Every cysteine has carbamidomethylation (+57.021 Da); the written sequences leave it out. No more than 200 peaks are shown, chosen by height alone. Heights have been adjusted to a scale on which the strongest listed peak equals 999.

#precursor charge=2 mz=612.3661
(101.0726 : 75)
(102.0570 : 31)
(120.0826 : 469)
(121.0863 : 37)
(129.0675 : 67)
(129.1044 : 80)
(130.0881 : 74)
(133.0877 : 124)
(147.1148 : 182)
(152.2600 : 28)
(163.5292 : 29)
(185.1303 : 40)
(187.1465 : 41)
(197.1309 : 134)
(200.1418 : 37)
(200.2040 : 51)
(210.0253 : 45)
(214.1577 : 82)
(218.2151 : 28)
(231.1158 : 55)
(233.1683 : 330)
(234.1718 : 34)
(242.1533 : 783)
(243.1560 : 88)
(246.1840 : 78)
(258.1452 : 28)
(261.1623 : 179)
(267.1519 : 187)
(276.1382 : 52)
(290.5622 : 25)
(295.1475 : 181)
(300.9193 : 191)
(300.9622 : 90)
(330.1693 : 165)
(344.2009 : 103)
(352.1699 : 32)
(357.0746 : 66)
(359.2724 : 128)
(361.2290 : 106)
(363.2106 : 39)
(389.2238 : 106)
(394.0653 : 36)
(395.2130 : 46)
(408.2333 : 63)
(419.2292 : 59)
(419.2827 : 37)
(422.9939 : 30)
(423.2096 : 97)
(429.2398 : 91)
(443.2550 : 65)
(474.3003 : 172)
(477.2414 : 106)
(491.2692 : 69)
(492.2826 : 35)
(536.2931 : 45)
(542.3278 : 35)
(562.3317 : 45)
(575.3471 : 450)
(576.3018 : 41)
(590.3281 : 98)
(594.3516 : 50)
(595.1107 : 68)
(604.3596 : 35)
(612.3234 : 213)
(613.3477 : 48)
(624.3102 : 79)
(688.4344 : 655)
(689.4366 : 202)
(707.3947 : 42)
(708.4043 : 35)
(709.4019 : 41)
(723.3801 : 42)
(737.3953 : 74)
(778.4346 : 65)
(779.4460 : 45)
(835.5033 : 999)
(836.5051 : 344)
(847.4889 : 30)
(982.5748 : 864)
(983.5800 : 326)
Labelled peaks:
147.1148 y1 +K
246.1840 y2 +V
359.2724 y3 +L
474.3003 y4 +D
575.3471 y5 +T
688.4344 y6 +I
835.5033 y7 +F
982.5748 y8 +F
129.0675 b2 +GA
242.1533 b3 +I
389.2238 b4 +F
536.2931 b5 +F
129.1044 y1-H2O
130.0881 y1-NH3
101.0726 a2
214.1577 a3
361.2290 a4
185.1303 internal AI
233.1683 internal IF-CO
261.1623 internal IF
267.1519 internal FF-CO
295.1475 internal FF
330.1693 internal ITD
408.2333 internal IFF
429.2398 internal TDLV
443.2550 internal ITDL
477.2414 internal FITD
120.0826 immonium F
121.0863 immonium F+i
234.1718 internal IF-CO+i
243.1560 b3+i
689.4366 y6+i
836.5051 y7+i
983.5800 y8+i
Match: GAIFFITDLVK (high, 99%)
Formula: C60H94N12O15; Calculated mass: 1222.6962 Da; Precursor mass error: +17.5 ppm; Bonds covered: 9 of 10; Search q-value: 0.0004; Source protein: Hypoxanthine phosphoribosyltransferase (hpt, A0A2R8A3R4); Position in protein: 43-53; Organism: Carnobacterium divergens

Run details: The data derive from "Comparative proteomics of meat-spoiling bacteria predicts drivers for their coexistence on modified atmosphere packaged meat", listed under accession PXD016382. Sample conditions: material: bacterial cells; medium: meat simulation medium; time: exponential growth phase. Digestion was done with trypsin. Instrument = Q Exactive HF-X; fragmentation = HCD.